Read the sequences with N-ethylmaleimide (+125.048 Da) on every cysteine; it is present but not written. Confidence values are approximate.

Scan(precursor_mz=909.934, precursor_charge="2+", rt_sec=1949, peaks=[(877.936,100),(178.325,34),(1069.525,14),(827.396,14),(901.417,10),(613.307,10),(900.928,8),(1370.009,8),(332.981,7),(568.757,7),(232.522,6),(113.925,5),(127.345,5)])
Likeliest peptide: GRQVGDVDLEAQEM[Oxidation]QK (confidence 60%)
Matched peaks:
m/z 613.307: b6
m/z 827.396: b8
m/z 1069.525: b10
m/z 877.936: precursor-64(2+)
m/z 900.928: precursor-18(2+)
m/z 901.417: precursor-17(2+)

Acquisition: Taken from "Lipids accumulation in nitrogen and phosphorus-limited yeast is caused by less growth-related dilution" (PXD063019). Species in the dataset: Yarrowia lipolytica and Rhodotorula toruloides. Conditions of this sample: strain: IFO0880; material: cells; method: label-free data-dependent acquisition, Orbitrap Fusion Lumos. The proteins had been digested by trypsin. Fragmented using HCD.